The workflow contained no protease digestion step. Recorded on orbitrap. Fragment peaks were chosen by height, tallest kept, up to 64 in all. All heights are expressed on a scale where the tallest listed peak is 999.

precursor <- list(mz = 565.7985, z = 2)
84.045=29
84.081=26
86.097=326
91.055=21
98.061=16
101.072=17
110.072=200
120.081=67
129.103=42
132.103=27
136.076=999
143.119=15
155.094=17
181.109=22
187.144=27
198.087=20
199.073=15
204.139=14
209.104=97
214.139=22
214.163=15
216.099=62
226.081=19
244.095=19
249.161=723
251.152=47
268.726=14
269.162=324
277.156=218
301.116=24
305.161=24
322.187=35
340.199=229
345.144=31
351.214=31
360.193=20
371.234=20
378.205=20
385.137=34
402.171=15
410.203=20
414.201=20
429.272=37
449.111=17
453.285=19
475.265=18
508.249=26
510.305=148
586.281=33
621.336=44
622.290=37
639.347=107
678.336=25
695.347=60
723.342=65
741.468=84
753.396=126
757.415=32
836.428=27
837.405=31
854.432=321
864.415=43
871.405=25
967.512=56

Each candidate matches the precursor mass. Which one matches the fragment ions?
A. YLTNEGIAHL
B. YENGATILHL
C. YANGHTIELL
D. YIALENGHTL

A
Per candidate, the matched b and y ions number 11 for A, 3 for B, 2 for C and 4 for D.

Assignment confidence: very high, 99%
Marked peaks: y1 = 132.103, y2 = 269.162, y3 = 340.199, y4 = 453.285, y5 = 510.305, y6 = 639.347, y7 = 753.396, y8 = 854.432, y9 = 967.512, b2 = 277.156, b3 = 378.205, y2-H2O = 251.152, y3-H2O = 322.187, y6-H2O = 621.336, y8-H2O = 836.428, y8-NH3 = 837.405, y9-H2O++ = 475.265, b3-H2O = 360.193, a2 = 249.161, AH-CO internal = 181.109, TN-H2O internal = 198.087, AH internal = 209.104, TN internal = 216.099, NE-H2O internal = 226.081, NE internal = 244.095, NEG internal = 301.116, TNE internal = 345.144, NEGI internal = 414.201, imm. E-H2O = 84.045, imm. L/I = 86.097, imm. H = 110.072, imm. Y = 136.076